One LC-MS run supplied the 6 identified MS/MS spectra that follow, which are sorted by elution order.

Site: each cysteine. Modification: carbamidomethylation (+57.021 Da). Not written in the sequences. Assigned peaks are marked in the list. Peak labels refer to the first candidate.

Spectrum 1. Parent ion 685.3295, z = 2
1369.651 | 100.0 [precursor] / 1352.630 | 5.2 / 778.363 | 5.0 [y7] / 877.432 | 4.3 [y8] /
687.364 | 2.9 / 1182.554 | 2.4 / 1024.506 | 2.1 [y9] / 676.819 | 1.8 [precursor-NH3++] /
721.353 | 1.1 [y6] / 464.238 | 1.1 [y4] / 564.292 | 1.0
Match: KGCFVGQETTSR (confidence 0.90)
Theoretical neutral mass: 1368.6456 Da
Backbone bonds with an ion: 5 of 11
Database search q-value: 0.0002
Taxon: Caulobacter vibrioides

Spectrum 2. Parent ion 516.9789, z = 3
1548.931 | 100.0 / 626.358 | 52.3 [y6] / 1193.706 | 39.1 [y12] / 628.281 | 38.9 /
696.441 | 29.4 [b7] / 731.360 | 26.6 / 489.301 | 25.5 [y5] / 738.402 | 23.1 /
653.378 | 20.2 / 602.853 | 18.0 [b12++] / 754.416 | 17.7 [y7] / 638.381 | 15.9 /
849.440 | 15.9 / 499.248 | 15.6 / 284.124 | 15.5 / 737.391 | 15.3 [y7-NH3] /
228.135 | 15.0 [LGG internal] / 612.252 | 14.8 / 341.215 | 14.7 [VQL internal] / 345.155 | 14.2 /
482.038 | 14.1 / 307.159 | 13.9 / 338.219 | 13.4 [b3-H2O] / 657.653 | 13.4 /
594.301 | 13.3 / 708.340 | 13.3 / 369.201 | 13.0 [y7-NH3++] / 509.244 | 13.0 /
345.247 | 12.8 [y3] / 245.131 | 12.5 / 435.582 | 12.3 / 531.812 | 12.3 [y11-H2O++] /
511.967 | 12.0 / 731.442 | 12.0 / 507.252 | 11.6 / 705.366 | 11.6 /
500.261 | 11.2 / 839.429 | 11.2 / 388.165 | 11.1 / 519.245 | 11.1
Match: KVQLGGLVQHGSVVK (confidence 0.90)
Theoretical neutral mass: 1547.9148 Da
Backbone bonds with an ion: 6 of 14
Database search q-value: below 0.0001
Taxon: Caulobacter vibrioides

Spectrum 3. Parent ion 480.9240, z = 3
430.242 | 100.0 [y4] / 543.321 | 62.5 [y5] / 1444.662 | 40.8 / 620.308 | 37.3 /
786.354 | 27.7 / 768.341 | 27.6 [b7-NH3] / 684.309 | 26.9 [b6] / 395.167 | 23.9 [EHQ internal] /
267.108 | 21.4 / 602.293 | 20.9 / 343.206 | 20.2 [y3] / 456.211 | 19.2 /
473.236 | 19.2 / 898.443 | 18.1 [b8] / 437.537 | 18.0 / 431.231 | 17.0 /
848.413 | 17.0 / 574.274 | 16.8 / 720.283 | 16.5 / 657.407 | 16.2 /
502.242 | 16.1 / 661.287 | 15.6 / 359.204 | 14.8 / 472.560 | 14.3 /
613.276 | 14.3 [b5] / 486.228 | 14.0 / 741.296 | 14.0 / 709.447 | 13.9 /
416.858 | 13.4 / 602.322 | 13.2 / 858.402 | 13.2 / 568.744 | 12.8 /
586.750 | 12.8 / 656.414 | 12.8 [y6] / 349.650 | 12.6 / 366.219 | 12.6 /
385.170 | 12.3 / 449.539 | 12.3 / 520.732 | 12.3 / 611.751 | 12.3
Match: AFEHQATILSAPR (confidence 0.99)
Theoretical neutral mass: 1439.7521 Da
Backbone bonds with an ion: 6 of 12
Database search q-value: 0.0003
Taxon: Caulobacter vibrioides

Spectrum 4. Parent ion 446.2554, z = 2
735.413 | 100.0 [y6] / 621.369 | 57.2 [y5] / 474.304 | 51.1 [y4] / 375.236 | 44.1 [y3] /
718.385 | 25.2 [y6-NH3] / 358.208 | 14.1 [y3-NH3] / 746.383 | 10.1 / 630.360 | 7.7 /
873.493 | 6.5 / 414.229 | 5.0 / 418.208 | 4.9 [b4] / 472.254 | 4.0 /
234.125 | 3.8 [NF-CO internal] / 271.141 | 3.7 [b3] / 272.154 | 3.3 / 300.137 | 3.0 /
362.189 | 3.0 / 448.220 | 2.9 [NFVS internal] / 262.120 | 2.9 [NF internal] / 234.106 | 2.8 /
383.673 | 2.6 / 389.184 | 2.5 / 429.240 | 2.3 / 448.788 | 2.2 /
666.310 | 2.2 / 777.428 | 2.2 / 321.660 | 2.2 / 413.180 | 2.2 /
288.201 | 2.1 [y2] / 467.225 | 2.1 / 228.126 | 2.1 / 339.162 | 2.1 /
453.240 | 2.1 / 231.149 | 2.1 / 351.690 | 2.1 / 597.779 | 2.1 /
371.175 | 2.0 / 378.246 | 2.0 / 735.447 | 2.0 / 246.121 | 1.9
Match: GVNFVSLR (confidence 0.99)
Theoretical neutral mass: 890.4974 Da
Backbone bonds with an ion: 5 of 7
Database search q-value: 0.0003
Taxon: Caulobacter vibrioides

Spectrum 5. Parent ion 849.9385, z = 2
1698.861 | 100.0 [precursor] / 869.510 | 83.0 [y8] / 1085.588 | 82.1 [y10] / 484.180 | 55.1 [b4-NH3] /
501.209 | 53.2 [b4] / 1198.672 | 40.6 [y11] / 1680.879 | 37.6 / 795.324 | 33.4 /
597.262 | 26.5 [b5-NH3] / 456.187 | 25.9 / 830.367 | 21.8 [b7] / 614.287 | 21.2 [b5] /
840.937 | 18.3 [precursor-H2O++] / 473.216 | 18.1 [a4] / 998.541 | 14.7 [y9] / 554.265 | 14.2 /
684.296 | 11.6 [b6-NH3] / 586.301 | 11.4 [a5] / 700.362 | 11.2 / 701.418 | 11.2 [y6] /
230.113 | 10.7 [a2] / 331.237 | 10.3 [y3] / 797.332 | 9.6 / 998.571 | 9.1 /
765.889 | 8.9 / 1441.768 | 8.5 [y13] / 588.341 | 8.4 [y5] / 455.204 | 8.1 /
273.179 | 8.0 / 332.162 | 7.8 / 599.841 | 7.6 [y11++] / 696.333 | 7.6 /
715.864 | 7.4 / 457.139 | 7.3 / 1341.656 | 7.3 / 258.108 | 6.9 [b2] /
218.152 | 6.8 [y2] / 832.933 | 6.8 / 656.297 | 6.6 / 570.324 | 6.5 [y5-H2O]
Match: QEGWISEPAIQEIAK (confidence 0.99)
Theoretical neutral mass: 1697.8625 Da
Backbone bonds with an ion: 9 of 14
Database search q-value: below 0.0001
Taxon: Caulobacter vibrioides

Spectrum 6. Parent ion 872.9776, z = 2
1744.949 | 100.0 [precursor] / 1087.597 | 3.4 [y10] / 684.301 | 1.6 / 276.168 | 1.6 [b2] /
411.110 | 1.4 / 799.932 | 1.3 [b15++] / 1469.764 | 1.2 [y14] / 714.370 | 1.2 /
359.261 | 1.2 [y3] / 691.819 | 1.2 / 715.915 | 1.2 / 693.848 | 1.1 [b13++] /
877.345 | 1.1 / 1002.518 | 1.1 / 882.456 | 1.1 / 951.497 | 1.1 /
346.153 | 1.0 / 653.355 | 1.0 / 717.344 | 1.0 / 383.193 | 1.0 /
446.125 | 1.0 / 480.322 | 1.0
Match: FKGPLDGETLVNDLVK (confidence 0.90)
Theoretical neutral mass: 1743.9407 Da
Backbone bonds with an ion: 4 of 15
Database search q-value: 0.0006
Taxon: Caulobacter vibrioides

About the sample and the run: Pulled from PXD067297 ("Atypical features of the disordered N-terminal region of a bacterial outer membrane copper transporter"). Taxon: Caulobacter vibrioides NA1000. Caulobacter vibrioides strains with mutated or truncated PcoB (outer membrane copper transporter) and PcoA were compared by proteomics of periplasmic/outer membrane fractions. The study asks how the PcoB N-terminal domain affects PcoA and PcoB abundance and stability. Sample conditions: strain: NA1000; medium: PYE. The protease here was trypsin. Spectra from timsTOF Pro.